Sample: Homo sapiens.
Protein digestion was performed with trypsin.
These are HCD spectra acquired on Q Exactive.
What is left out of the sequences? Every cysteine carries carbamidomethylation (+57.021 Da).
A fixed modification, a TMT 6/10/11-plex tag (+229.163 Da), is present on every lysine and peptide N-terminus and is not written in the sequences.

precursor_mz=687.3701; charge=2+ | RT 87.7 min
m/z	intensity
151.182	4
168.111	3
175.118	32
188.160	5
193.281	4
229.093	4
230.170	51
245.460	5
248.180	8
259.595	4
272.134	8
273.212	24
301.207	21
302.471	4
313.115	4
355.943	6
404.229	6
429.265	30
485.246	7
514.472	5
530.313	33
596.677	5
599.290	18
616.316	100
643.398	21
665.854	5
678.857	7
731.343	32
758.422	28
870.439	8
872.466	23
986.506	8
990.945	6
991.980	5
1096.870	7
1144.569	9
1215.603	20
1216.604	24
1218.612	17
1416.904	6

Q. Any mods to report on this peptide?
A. Yes, the peptide has deamidation on N5.

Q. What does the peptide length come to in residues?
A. It contains 10 residues.

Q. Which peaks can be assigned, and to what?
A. y1 175.118, int(NN) 229.093, cleaved tag 230.170, y2-17 272.134, a1 273.212, b1 301.207, b2 429.265, y4-17 485.246, b3 530.313, y5-17 599.290, y5 616.316, b4 643.398, precursor-17^2 678.857, y6 731.343, b5 758.422, b6 872.466, b7 986.506

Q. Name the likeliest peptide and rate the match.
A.
* AQTLN[Deamidated]NNVNR (prob. 99%)

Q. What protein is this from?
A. Laminin subunit alpha-3 (LAMA3, Q16787), residues 1916 to 1925.

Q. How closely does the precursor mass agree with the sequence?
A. With a calculated m/z of 687.3704, the error comes to -0.4 ppm.

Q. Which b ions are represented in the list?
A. b1, b2, b3, b4, b5, b6 and b7.

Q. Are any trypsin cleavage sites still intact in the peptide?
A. No, none.